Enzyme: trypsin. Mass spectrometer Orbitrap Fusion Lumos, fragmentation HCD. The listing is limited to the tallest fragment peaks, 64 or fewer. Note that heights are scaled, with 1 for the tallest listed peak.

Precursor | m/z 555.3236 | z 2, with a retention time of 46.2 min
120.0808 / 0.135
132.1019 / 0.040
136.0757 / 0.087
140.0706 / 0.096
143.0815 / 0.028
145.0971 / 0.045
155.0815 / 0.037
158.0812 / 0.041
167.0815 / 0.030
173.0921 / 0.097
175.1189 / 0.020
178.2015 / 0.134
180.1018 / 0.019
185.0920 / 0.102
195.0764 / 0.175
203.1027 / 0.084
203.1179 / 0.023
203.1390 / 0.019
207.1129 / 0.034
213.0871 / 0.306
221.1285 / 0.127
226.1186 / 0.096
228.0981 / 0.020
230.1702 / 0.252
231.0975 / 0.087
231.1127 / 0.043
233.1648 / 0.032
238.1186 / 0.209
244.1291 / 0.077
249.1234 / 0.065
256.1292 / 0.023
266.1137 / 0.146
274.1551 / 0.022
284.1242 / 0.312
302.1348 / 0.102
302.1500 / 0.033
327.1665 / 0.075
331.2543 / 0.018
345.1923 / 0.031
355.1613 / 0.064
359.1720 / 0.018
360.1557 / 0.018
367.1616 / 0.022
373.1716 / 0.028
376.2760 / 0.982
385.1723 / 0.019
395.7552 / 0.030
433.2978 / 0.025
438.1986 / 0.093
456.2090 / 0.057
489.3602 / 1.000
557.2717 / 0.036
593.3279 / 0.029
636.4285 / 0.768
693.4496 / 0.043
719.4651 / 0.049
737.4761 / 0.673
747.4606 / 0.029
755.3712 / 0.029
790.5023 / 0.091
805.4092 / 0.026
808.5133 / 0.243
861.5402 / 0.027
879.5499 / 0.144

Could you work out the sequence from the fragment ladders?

Neutral precursor mass: 1108.633 Da, from m/z 555.3236 at charge 2+.

y-ion ladder, read starting at the C-terminus, from H2O plus a proton (19.018):
y1 376.2760: +357.2582 = K(+229.16)
y2 489.3602: +113.0842 = L/I
y3 636.4285: +147.0683 = F
y4 737.4761: +101.0476 = T
y5 808.5133: +71.0372 = A
y6 879.5499: +71.0366 = A
From the final y ion to the full peptide (MH+): 230.09 = a mass that would fit E + T, or M + V

We read the b series from the N-terminus, starting from a proton (1.007):
b2 231.0975: +230.0902 = a mass that would fit E + T, or M + V
b3 302.1348: +71.0373 = A
b4 373.1716: +71.0368 = A

Sequence with mass gaps: <gap 230.0902>AATFLK[TMT6plex]. L = Leu or Ile.

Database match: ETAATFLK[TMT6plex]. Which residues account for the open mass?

230.0902: ET, 230.090 by calculation
Peptide mass: 1108.633 Da (calculated).

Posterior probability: 0.99
Ions assigned: 120.08: imm F, 143.08: int(AA), 145.10: int(TA-CO), 155.08: int(TA-H2O), 173.09: int(TA), 203.10: a(2), 213.09: b(2)-H2O, 221.13: int(TF-CO), 226.12: int(TAA-H2O), 230.17: whole tag, 231.10: b(2), 231.11: int(TF-H2O), 244.13: int(TAA), 249.12: int(TF), 284.12: b(3)-H2O, 302.13: b(3), 355.16: b(4)-H2O, 373.17: b(4), 376.28: y(1), 395.76: y(5)-H2O++, 456.21: b(5)-H2O, 489.36: y(2), 636.43: y(3), 719.47: y(4)-H2O, 737.48: y(4), 790.50: y(5)-H2O, 808.51: y(5), 861.54: y(6)-H2O, 879.55: y(6)